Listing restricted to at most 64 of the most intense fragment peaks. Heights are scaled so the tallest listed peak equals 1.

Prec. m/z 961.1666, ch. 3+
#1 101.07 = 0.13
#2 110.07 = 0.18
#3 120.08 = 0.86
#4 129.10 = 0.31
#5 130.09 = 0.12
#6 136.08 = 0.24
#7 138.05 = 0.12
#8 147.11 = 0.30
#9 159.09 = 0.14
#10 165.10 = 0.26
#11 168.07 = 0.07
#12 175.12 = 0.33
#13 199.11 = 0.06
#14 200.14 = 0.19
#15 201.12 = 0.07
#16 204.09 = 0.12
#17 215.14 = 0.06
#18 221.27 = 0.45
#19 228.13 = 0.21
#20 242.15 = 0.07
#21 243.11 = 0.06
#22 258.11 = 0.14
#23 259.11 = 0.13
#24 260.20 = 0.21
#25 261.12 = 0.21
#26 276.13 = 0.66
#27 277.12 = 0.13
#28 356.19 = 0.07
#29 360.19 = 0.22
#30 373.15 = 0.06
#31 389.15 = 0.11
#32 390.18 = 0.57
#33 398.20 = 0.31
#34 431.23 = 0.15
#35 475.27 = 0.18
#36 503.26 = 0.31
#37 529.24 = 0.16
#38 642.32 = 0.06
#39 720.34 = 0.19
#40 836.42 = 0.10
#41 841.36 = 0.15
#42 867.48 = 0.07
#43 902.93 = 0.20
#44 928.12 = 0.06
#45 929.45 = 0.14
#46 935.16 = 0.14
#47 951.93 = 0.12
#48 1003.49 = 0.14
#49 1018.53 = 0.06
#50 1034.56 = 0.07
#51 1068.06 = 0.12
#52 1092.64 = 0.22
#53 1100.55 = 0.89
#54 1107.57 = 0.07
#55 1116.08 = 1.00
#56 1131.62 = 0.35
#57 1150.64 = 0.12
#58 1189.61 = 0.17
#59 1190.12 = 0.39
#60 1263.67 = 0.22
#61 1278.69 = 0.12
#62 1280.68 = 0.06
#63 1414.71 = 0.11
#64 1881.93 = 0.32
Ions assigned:
m/z 101.07: imm Q
m/z 110.07: imm H
m/z 120.08: imm F
m/z 129.10: y1-H2O+
m/z 130.09: y1-NH3+
m/z 147.11: y1+
m/z 200.14: internal NI-CO
m/z 201.12: internal LS
m/z 215.14: internal TL
m/z 228.13: internal NI
m/z 243.11: internal QN
m/z 259.11: b2-NH3+
m/z 260.20: y2+
m/z 276.13: b2+
m/z 356.19: internal QNI
m/z 373.15: b3-NH3+
m/z 390.18: b3+
m/z 475.27: a4+
m/z 503.26: b4+
m/z 720.34: y6+
m/z 1003.49: y9+
m/z 1100.55: y10+
m/z 1107.57: y21-NH3++
m/z 1116.08: y21++
m/z 1189.61: y22++
m/z 1190.12: y22++ iso1
m/z 1414.71: y13+
ID: FQNIFPPSATLHLSNIPPSVSEEDLK isolated at M+1 (confidence 90%)
Theoretical neutral mass: 2879.4705 Da
Intensity explained: 56%
From protein: Polypyrimidine tract-binding protein 1 (PTBP1, P26599)
Protein positions: 472-497
Taxon: Homo sapiens
Precursor neutral mass: 2880.478 Da (M+1 peak)
Residues whose order the peaks leave open: F1-Q2, P6-L13, S14-I16, P18-V20, S21-D24

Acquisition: The sample was prepared from Homo sapiens. Conditions of this sample: material: bladder tissue; method: LC-MS/MS, Q Exactive HF. Frag. method: HCD.